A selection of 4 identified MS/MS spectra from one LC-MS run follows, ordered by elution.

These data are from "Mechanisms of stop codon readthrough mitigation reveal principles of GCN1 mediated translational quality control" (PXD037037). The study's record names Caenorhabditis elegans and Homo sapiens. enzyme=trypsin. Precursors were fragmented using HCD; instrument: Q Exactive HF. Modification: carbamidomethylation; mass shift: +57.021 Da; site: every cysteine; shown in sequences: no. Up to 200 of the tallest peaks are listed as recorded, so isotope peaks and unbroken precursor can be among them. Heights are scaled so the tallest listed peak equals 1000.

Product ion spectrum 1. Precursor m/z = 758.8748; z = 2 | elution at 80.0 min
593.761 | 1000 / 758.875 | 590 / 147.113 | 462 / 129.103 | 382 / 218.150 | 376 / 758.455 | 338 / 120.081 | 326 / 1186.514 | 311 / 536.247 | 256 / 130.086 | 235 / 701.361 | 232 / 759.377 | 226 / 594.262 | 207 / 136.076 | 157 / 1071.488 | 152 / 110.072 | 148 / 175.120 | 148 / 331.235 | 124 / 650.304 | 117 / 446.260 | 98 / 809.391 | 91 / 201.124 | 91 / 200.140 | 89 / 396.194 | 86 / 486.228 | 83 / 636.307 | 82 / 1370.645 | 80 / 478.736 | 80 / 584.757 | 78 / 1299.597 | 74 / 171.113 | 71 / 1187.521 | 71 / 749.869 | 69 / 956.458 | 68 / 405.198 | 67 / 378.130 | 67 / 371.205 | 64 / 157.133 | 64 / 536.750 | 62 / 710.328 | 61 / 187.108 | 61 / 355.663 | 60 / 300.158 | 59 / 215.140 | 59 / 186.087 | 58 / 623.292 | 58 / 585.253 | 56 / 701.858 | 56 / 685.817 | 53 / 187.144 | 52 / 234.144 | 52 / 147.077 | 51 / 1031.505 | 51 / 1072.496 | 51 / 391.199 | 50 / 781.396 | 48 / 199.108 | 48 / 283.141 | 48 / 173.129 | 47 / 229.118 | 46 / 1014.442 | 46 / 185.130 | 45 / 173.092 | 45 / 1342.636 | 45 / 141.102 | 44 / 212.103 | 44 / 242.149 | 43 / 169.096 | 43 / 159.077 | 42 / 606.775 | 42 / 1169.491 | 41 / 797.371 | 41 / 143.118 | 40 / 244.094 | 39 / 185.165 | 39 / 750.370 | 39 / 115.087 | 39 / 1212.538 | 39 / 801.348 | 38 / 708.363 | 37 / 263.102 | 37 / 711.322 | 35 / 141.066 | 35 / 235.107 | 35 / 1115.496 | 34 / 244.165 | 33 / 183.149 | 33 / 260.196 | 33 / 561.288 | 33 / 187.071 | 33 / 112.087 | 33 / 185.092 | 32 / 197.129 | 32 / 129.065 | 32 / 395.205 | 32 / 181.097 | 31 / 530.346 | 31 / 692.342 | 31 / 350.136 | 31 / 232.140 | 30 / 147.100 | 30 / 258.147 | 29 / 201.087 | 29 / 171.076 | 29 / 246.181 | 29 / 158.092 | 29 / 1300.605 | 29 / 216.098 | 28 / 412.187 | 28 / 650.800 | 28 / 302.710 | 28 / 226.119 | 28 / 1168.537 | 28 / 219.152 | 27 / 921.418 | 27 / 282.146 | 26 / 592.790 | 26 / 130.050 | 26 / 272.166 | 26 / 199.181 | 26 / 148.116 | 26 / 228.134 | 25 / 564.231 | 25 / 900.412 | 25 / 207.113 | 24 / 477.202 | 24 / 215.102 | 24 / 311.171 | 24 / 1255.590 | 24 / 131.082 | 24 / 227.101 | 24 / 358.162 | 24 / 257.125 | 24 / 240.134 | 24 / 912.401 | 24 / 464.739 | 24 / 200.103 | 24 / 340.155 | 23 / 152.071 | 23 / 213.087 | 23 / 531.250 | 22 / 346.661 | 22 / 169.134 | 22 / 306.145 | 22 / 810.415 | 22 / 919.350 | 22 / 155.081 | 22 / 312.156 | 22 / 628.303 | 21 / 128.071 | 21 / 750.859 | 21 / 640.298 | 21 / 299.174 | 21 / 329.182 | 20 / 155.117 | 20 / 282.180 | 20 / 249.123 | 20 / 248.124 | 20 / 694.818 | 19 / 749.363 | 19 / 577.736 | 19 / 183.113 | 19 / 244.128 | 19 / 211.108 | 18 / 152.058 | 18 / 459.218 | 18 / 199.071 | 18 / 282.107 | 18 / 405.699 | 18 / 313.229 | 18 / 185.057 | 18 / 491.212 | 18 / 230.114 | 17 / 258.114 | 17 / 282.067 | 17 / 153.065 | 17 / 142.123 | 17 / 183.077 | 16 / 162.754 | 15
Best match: DVRDHSVFDDLAK
Reliability: 99%
Calculated monoisotopic mass: 1515.7318 Da; Backbone bonds with an ion: 12 of 12; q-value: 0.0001; Protein match: Cysteine--tRNA ligase, cytoplasmic (cars-1, O76618); Organism: Caenorhabditis elegans
What each peak is:
110.072: Imm-H
112.087: Imm-R-NH3
120.081: Imm-F
129.103: y1-H2O
130.086: y1-NH3
147.113: y1
148.116: y1 13C
157.133: int. LA-CO
185.130: int. LA
187.108: a2
200.140: y2-H2O
201.124: y2-NH3
215.102: b2
218.150: y2
219.152: y2 13C
229.118: int. DL
235.107: int. FD-CO
263.102: int. FD
300.158: int. DLA
331.235: y3
346.661: b6-H2O++
355.663: b6++
371.205: b3
378.130: int. FDD
396.194: b7-H2O++
405.198: b7++
405.699: b7++ 13C
446.260: y4
477.202: int. VFDD
478.736: b8++
486.228: b4
491.212: int. FDDL
536.247: b9++
536.750: b9++ 13C
561.288: y5
584.757: b10-H2O++
593.761: b10++
594.262: b10++ 13C
623.292: b5
650.304: b11++
650.800: b11++ 13C
685.817: b12++
701.361: y12++
701.858: y12++ 13C
708.363: y6
710.328: b6
749.869: precursor-H2O++
750.370: precursor-H2O++ 13C
758.875: precursor++
759.377: precursor++ 13C
781.396: a7
809.391: b7
956.458: b8
1031.505: y9
1071.488: b9
1072.496: b9 13C
1169.491: b10-NH3
1186.514: b10
1187.521: b10 13C
1299.597: b11
1300.605: b11 13C
1342.636: a12
1370.645: b12

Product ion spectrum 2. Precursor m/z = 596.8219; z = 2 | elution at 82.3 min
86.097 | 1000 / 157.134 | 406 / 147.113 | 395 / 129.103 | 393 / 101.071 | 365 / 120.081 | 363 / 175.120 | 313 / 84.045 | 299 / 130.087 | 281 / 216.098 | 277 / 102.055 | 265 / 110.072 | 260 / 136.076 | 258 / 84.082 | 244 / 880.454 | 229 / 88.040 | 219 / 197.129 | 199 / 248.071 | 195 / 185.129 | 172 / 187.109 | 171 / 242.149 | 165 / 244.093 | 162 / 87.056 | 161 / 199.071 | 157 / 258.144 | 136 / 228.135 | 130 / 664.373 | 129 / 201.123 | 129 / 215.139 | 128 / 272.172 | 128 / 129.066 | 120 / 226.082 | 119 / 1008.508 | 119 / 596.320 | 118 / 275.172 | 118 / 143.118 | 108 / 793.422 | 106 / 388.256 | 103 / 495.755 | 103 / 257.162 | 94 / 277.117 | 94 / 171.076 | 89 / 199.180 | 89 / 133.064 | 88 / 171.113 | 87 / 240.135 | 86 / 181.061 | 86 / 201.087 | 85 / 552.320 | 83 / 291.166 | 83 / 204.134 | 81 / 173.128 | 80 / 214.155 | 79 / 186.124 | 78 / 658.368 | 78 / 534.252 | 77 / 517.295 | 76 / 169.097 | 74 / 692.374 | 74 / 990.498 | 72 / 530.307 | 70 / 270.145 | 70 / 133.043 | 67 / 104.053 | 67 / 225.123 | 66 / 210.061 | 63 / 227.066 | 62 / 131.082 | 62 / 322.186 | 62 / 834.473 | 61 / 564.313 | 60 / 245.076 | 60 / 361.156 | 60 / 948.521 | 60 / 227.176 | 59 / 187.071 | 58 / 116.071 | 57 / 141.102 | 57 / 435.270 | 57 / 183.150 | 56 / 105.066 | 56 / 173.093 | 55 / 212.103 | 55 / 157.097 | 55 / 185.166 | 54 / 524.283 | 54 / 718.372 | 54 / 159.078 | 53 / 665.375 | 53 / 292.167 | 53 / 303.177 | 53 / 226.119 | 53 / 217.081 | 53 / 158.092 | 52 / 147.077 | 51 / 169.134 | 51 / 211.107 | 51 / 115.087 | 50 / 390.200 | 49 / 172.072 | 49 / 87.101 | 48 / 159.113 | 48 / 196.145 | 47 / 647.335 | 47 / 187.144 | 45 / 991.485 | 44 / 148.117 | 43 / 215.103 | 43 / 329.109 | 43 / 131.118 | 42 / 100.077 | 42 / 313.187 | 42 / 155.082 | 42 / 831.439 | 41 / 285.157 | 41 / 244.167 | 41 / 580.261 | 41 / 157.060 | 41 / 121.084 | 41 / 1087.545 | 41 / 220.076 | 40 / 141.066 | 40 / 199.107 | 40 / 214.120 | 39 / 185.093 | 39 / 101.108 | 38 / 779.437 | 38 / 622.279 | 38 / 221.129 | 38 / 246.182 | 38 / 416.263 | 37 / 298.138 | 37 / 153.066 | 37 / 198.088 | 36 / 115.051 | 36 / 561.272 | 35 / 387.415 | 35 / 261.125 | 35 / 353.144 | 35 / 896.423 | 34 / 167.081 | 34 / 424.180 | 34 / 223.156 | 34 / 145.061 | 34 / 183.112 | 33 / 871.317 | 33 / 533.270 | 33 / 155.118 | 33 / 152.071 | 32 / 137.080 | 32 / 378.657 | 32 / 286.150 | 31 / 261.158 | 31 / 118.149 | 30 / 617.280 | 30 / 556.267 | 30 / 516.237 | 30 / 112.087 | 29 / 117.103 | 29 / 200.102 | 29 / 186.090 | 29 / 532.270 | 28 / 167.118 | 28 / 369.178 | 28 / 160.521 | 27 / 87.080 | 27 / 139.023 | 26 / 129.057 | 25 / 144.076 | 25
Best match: ALQSTQELFR
Reliability: 99%
Calculated monoisotopic mass: 1191.6248 Da; Backbone bonds with an ion: 8 of 9; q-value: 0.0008
What each peak is:
84.045: Imm-E-H2O
86.097: Imm-L/I
87.101: Imm-L/I 13C
101.071: Imm-Q
102.055: Imm-E
112.087: Imm-R-NH3
120.081: Imm-F
121.084: Imm-F 13C
157.134: a2
158.092: y1-NH3
167.118: b2-H2O
175.120: y1
185.129: b2
313.187: b3
322.186: y2
390.200: int. ELF
435.270: y3
495.755: y8-H2O++
564.313: y4
692.374: y5
793.422: y6
880.454: y7
990.498: y8-H2O
991.485: y8-NH3
1008.508: y8

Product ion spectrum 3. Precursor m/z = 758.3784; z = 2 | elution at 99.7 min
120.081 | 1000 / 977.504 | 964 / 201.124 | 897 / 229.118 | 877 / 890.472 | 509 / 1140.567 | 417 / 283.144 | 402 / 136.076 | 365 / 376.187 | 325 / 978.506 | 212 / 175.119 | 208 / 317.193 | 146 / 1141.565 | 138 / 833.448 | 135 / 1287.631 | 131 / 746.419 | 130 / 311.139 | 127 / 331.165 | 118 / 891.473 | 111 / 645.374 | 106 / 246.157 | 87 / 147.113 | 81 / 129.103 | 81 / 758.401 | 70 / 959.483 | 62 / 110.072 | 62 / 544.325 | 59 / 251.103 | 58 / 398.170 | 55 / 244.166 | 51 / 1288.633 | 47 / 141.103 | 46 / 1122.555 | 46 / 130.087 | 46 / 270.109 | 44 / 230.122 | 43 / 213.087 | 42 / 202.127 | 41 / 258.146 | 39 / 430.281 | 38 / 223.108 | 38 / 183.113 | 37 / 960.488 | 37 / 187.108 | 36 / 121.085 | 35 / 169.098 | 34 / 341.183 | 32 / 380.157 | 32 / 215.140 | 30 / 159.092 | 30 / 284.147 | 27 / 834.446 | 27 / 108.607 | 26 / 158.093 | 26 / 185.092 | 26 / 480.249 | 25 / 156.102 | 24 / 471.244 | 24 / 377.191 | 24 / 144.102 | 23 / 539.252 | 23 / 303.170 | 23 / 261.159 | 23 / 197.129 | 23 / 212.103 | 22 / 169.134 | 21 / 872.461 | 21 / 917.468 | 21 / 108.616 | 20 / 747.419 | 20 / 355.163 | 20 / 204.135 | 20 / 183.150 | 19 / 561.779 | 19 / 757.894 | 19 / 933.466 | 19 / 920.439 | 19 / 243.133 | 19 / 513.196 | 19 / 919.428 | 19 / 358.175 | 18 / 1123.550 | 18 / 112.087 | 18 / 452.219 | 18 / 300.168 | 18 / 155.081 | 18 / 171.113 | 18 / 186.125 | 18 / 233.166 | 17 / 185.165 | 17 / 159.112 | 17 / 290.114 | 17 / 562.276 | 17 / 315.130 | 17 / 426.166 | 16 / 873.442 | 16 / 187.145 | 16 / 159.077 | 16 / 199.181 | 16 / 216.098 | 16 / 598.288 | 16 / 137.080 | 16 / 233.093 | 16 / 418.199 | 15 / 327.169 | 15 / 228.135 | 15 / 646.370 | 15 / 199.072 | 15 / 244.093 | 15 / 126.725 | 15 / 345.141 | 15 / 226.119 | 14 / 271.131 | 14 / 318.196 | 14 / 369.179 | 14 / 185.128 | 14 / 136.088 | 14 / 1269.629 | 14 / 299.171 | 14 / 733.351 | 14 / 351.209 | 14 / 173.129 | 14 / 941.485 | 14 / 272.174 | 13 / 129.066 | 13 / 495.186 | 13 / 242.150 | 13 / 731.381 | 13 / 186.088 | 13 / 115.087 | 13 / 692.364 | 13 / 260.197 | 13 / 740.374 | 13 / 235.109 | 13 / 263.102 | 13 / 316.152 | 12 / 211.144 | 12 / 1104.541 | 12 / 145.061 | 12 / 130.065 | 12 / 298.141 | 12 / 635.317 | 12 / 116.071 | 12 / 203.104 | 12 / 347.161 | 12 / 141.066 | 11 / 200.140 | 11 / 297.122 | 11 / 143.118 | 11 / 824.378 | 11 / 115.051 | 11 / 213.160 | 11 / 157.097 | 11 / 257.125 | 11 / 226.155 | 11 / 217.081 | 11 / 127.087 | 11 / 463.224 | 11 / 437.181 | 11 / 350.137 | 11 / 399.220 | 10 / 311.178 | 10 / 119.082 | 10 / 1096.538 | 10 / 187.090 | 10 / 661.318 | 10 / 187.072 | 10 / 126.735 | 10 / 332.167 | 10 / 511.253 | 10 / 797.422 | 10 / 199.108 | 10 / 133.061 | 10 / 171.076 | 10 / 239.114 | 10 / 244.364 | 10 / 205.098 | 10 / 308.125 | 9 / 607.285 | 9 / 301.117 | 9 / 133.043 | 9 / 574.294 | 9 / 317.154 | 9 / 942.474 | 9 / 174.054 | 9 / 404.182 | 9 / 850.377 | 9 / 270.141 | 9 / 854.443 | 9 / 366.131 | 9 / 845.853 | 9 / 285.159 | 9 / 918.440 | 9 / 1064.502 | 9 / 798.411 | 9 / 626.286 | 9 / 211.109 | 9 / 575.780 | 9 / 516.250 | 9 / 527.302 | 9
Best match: DIFYSGSTTNIAAR
Reliability: 99%
Calculated monoisotopic mass: 1514.7365 Da; Backbone bonds with an ion: 12 of 13; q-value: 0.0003; Protein match: Major facilitator superfamily (MFS) profile domain-containing protein (mct-3, Q93896); Organism: Caenorhabditis elegans
What each peak is:
112.087: Imm-R-NH3
120.081: Imm-F
121.085: Imm-F 13C
136.076: Imm-Y
137.080: Imm-Y 13C
145.061: int. SG
158.093: y1-NH3
175.119: y1
185.092: int. TT-H2O
185.128: int. IA
200.140: int. NI-CO
201.124: a2
202.127: a2 13C
203.104: int. TT
211.109: b2-H2O
216.098: int. TN
223.108: int. YS-CO
228.135: int. NI
229.118: b2
230.122: b2 13C
233.093: int. YS-H2O
233.166: int. IF-CO
246.157: y2
251.103: int. YS
261.159: int. IF
283.144: int. FY-CO
284.147: int. FY-CO 13C
290.114: int. YSG-H2O
299.171: int. NIA
300.168: y3-NH3
308.125: int. YSG
311.139: int. FY
317.193: y3
318.196: y3 13C
358.175: b3-H2O
376.187: b3
377.191: b3 13C
398.170: int. FYS
430.281: y4
480.249: y10-H2O++
511.253: a4
539.252: b4
544.325: y5
561.779: y11-H2O++
562.276: y11-H2O++ 13C
598.288: a5
626.286: b5
635.317: y12-H2O++
645.374: y6
746.419: y7
747.419: y7 13C
833.448: y8
834.446: y8 13C
872.461: y9-H2O
873.442: y9-NH3
890.472: y9
891.473: y9 13C
959.483: y10-H2O
960.488: y10-H2O 13C
977.504: y10
978.506: y10 13C
1122.555: y11-H2O
1123.550: y11-H2O 13C
1140.567: y11
1141.565: y11 13C
1269.629: y12-H2O
1287.631: y12
1288.633: y12 13C

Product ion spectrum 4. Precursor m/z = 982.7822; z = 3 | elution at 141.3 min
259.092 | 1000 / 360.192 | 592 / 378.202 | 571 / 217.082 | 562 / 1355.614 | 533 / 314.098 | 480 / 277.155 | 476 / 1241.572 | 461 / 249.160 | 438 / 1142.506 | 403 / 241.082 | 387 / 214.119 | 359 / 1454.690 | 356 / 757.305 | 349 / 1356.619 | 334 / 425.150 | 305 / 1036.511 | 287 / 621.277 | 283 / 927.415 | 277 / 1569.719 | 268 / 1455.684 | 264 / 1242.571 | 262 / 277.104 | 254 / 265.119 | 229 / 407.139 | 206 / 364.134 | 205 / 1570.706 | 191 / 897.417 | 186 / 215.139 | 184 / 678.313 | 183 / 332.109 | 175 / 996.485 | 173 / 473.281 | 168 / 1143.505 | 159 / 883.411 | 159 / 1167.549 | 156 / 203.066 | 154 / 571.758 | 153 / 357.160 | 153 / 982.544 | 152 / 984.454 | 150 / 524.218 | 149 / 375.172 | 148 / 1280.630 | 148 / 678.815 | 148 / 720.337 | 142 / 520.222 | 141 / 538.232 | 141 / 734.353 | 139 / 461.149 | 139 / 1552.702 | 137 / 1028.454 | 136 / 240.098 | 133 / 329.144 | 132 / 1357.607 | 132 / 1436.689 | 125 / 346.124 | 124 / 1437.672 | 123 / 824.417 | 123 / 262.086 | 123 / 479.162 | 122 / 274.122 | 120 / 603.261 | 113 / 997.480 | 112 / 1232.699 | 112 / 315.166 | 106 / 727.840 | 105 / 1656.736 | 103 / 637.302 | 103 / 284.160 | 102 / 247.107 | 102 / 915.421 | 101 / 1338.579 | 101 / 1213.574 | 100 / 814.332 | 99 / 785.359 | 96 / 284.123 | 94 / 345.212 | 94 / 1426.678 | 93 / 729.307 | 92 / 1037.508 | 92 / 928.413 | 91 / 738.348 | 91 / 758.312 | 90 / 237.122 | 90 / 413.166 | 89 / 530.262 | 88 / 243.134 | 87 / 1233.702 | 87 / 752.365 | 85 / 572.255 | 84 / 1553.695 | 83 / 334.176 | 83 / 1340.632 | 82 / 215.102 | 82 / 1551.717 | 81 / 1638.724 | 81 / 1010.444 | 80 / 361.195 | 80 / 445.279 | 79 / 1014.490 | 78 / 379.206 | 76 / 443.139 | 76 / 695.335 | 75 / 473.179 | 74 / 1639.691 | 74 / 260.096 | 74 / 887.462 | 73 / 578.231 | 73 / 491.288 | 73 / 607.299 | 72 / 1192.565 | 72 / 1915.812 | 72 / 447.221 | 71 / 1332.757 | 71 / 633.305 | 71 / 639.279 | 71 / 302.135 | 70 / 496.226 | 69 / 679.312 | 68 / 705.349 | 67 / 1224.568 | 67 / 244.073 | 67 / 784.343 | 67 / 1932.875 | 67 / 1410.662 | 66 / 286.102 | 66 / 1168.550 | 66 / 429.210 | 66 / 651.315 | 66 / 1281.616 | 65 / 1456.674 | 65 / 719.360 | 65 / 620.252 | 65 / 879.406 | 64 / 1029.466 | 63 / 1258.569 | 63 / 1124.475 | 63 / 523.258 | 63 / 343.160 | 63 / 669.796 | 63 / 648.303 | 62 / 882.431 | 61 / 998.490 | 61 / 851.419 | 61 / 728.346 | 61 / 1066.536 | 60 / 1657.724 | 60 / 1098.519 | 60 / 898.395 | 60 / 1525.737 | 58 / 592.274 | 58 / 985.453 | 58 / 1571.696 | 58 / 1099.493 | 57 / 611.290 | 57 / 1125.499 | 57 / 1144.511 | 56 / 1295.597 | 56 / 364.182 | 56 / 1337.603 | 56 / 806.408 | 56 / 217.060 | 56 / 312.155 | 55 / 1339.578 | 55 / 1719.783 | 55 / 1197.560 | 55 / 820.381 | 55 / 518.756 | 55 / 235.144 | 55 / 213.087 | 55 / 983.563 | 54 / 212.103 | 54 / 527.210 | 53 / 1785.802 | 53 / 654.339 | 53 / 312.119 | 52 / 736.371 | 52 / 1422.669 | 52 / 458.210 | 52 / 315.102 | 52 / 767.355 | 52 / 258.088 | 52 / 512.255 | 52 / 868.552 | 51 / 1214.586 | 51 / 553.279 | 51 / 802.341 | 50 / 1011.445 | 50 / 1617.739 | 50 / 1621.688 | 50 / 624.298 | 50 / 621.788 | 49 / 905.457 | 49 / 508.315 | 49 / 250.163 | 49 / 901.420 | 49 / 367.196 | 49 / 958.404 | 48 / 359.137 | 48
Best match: LYTLCTYVPCTNFHGLTNVNVDSEE
Reliability: 90%
Calculated monoisotopic mass: 2945.3212 Da; Backbone bonds with an ion: 11 of 24; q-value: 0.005; Protein match: Large ribosomal subunit protein eL31 (rpl-31, Q9U332); Organism: Caenorhabditis elegans
What each peak is:
249.160: a2
250.163: a2 13C
259.092: y2-H2O
260.096: y2-H2O 13C
277.104: y2
277.155: b2
284.123: int. VDS-H2O
302.135: int. VDS
314.098: int. DSE-H2O
315.102: int. DSE-H2O 13C
315.166: int. TNV
329.144: int. NVD
332.109: int. DSE
346.124: y3-H2O
357.160: int. VPC
359.137: int. PCT
360.192: b3-H2O
361.195: b3-H2O 13C
364.134: y3
375.172: int. TLC
378.202: b3
379.206: b3 13C
407.139: int. CTY-H2O
425.150: int. CTY
429.210: int. TNVN
458.210: int. VPCT
461.149: y4-H2O
473.179: int. PCTN
473.281: b4-H2O
479.162: y4
491.288: b4
520.222: int. YVPC
524.218: int. CTYV
538.232: int. YTLC
578.231: y5
620.252: int. PCTNF
633.305: b5-H2O
648.303: y12-H2O++
651.315: b5
734.353: b6-H2O
752.365: b6
757.305: int. PCTNFH
758.312: int. PCTNFH 13C
897.417: b7-H2O
915.421: b7
958.404: y17-NH3++
996.485: b8-H2O
997.480: b8-H2O 13C
998.490: b8-H2O 13C2
1014.490: b8
1295.597: y12-H2O
1915.812: y17-NH3